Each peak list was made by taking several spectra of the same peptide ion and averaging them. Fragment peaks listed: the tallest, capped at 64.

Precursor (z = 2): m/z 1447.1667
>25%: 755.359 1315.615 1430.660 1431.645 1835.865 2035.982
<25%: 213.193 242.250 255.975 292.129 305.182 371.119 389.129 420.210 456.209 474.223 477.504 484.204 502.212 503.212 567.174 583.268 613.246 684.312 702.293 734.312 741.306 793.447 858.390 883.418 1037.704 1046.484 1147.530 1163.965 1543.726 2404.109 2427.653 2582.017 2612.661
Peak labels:
292.129: internal YQ
305.182: y3
371.119: b4-18
389.129: b4
420.210: y4
474.223: a5
484.204: b5-18
502.212: b5
583.268: y5
613.246: b6-18
684.312: y6
702.293: b7
741.306: b8-18
755.359: y7
858.390: b9
883.418: y8
1046.484: y9
1147.530: y10
1315.615: y12
1430.660: y13
1431.645: y13 iso1
1543.726: y14
1835.865: y16
2035.982: y18
Best candidate: EGSDIEAGVSLYQ(deam)IDPATYQATYDSAK
Confidence in the match: high
Formula: C126H189N29O49 | Monoisotopic mass: 2892.3189 Da | Intensity explained: 78% | Bonds covered: 16 of 26 | Species: Escherichia coli | Residues whose order the peaks leave open: E1-D4, E6-A7, G8-V9, S10-L11, Y12-Q13, P16-A17, S25-K27

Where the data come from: Organism of origin: Escherichia coli. Fragmentation was carried out by HCD.